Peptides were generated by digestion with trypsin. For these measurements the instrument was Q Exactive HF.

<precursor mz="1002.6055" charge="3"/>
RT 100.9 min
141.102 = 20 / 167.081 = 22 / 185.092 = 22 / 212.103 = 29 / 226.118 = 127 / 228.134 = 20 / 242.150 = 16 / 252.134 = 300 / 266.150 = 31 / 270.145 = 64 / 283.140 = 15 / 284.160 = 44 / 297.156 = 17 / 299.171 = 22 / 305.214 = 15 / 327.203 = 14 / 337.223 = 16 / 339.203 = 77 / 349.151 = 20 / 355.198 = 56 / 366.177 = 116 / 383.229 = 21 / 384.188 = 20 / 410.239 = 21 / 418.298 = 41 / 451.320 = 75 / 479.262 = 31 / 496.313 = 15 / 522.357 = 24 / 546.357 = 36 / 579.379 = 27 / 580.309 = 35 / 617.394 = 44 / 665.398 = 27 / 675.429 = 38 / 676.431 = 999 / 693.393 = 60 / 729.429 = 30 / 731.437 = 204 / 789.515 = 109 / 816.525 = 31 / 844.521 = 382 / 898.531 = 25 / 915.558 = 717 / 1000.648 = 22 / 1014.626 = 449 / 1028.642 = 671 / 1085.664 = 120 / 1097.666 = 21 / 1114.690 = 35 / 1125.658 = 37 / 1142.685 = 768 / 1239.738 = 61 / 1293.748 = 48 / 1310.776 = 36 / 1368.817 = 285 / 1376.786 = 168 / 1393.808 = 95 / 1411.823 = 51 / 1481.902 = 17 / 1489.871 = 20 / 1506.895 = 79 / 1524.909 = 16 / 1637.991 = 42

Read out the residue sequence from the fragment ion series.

Precursor m/z 1002.6055 at 3+ works out to 3004.795 Da neutral mass.

The y series goes from the C-terminus, and its starting value is water plus a proton (19.018):
y1 451.320: +432.302 = K(+304.21)
y2 522.357: +71.037 = A
y3 579.379: +57.022 = G
y4 676.431: +97.052 = P
y5 789.515: +113.084 = L/I
y7 1014.626: +225.111 = a gap, perhaps P + Q
y8 1085.664: +71.038 = A
y? 1368.817: +283.153 = an unread stretch
y? 1481.902: +113.085 = L/I
From the end of the y ladder to the whole peptide (MH+): 1523.90 = an unread stretch

The b series goes from the N-terminus, and its starting value is a proton (1.007):
b1 418.298: +417.291 = L/I with the terminal +304.21
b2 546.357: +128.059 = Q
b3 617.394: +71.037 = A
b4 731.437: +114.043 = N
b5 844.521: +113.084 = L/I
b6 915.558: +71.037 = A
b7 1028.642: +113.084 = L/I
b8 1142.685: +114.043 = N
b9 1239.738: +97.053 = P
b10 1310.776: +71.038 = A
b11 1411.823: +101.047 = T
b12 1524.909: +113.086 = L/I
b13 1637.991: +113.082 = L/I

From these steps alone: (tmtpro)-LQANLALNPATLL[283.153]A[225.111]LPGAK(tmtpro). L is written for L/I.

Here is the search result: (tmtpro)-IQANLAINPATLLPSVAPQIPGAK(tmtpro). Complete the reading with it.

- PSV: calculated 283.153, observed 283.153
- PQ: calculated 225.111, observed 225.111
The whole peptide comes to 3004.793 Da, against 3004.795 measured.

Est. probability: 0.99
Assigned peaks: 451.320 = y1 +K(tmtpro), 522.357 = y2 +A, 579.379 = y3 +G, 676.431 = y4 +P, 789.515 = y5 +I, 1014.626 = y7 +PQ, 1085.664 = y8 +A, 1368.817 = y11 +PSV, 1481.902 = y12 +L, 418.298 = b1 +(tmtpro)-I, 546.357 = b2 +Q, 617.394 = b3 +A, 731.437 = b4 +N, 844.521 = b5 +L, 915.558 = b6 +A, 1028.642 = b7 +I, 1142.685 = b8 +N, 1239.738 = b9 +P, 1310.776 = b10 +A, 1411.823 = b11 +T, 1524.909 = b12 +L, 1637.991 = b13 +L, 898.531 = b6-NH3, 1125.658 = b8-NH3, 1293.748 = b10-NH3, 1393.808 = b11-H2O, 1506.895 = b12-H2O, 816.525 = a5, 1000.648 = a7, 1114.690 = a8, 167.081 = internal-PS-H2O, 185.092 = internal-PS, 212.103 = internal-NP, 226.118 = internal-PQ, 228.134 = internal-NL, 242.150 = internal-QI, 252.134 = internal-PAT-H2O, 266.150 = internal-PSV-H2O, 270.145 = internal-PAT, 283.140 = internal-NPA, 284.160 = internal-PSV, 297.156 = internal-APQ, 299.171 = internal-ANL, 339.203 = internal-PQI, 355.198 = internal-PSVA, 383.229 = internal-PATL, 384.188 = internal-NPAT, 410.239 = internal-APQI, 496.313 = internal-PATLL, 580.309 = internal-PSVAPQ, 305.214 = intact tag